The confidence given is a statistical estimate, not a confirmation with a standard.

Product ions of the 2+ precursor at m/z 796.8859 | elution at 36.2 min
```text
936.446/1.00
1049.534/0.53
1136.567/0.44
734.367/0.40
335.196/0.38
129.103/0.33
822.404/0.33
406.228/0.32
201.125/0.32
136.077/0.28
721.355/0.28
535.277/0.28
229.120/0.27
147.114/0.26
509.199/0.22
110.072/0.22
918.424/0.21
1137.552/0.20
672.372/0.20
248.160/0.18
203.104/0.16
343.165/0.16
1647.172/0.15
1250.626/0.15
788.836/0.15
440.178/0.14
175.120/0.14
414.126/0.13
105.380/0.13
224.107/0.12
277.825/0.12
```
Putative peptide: IDNNSINTWEASTK - 99%
PTMs: none | Formula: C67H105N19O26 | Monoisotopic mass: 1591.7478 Da | Mass error: +5.9 ppm | Matched intensity: 65% | Species: Saccharomyces cerevisiae | Neutral mass: 1591.757 Da | Order taken from the database: I1-D2
Fragment ions:
```text
936.446/1.00 <y8>
1049.534/0.53 <y9>
1136.567/0.44 <y10>
734.367/0.40 <unassigned>
335.196/0.38 <y3>
129.103/0.33 <y1-H2O>
822.404/0.33 <y7>
406.228/0.32 <y4>
201.125/0.32 <a2>
136.077/0.28 <unassigned>
721.355/0.28 <y6>
535.277/0.28 <y5>
229.120/0.27 <b2>
147.114/0.26 <y1>
509.199/0.22 <unassigned>
110.072/0.22 <unassigned>
918.424/0.21 <unassigned>
1137.552/0.20 <unassigned>
672.372/0.20 <unassigned>
248.160/0.18 <y2>
203.104/0.16 <unassigned>
343.165/0.16 <b3>
1647.172/0.15 <unassigned>
1250.626/0.15 <y11>
788.836/0.15 <unassigned>
440.178/0.14 <b4-NH3>
175.120/0.14 <unassigned>
414.126/0.13 <unassigned>
105.380/0.13 <unassigned>
224.107/0.12 <unassigned>
277.825/0.12 <unassigned>
```

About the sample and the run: Sampled organism(s): Saccharomyces cerevisiae. The sample: material: mitochondria; genotype: fmp40 deletion; method: Orbitrap Exploris 480, DDA positive mode. Proteins were subjected to digestion with trypsin. Fragmentation method: HCD.